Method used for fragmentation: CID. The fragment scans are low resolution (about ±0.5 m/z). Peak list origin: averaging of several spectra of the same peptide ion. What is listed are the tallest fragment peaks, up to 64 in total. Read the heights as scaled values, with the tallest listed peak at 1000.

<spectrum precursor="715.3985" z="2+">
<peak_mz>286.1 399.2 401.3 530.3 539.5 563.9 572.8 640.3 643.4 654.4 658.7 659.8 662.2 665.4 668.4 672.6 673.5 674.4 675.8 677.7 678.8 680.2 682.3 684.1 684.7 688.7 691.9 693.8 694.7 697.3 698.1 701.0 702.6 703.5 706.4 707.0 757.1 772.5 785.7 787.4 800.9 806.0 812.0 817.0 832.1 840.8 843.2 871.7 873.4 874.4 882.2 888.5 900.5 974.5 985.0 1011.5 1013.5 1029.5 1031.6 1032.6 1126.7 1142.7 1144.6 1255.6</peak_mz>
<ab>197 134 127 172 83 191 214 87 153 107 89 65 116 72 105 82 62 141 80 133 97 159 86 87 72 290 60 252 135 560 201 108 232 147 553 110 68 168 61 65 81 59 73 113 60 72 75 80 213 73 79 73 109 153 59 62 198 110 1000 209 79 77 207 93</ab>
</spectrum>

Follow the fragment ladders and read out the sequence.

The precursor at m/z 715.3985, charge 2+, has a neutral mass of 1428.782 Da.

The y-ion series, read from the C-terminus, with a start of 19.018 (water plus a proton):
y? 401.3: +382.3 = residues not identified by this step
y? 530.3: +129.0 = E
y? 643.4: +113.1 = L/I
y? 772.5: +129.1 = E
y? 873.4: +100.9 = T
y? 974.5: +101.1 = T
y? 1031.6: +57.1 = G
y? 1144.6: +113.0 = L/I
Gap from the last y ion to MH+: 285.2 = possibly E + R, or V + W

b series read N-terminus first; origin at a proton (1.007):
b? 286.1: +285.1 = possibly E + R, or V + W
b? 399.2: +113.1 = L/I
b? 787.4: +388.2 = residues not identified by this step
b? 900.5: +113.1 = L/I
b? 1029.5: +129.0 = E
b? 1142.7: +113.2 = L/I
b? 1255.6: +112.9 = L/I
From the final b ion to the whole peptide (MH+ minus water): 156.2 = R

So far the sequence reads <285.1>LGTTELELLR, with masses in place of the unread parts. Mass does not tell L from I, so L stands for either.

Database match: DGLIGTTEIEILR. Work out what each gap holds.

285.1 = DGL (calculated 285.132)
Its calculated mass is 1428.782 Da, and the precursor gives 1428.782.

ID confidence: confident, 99%
Fragment matches: 286.1 -> b3 | 399.2 -> b4 | 401.3 -> y3 | 530.3 -> y4 | 572.8 -> y10++ | 640.3 -> b7-H2O | 643.4 -> y5 | 706.4 -> precursor-H2O++ | 772.5 -> y6 | 787.4 -> b8 | 873.4 -> y7 | 874.4 -> y7 M+1 | 900.5 -> b9 | 974.5 -> y8 | 1011.5 -> b10-H2O | 1013.5 -> y9-H2O | 1029.5 -> b10 | 1031.6 -> y9 | 1032.6 -> y9 M+1 | 1126.7 -> y10-H2O | 1142.7 -> b11 | 1144.6 -> y10 | 1255.6 -> b12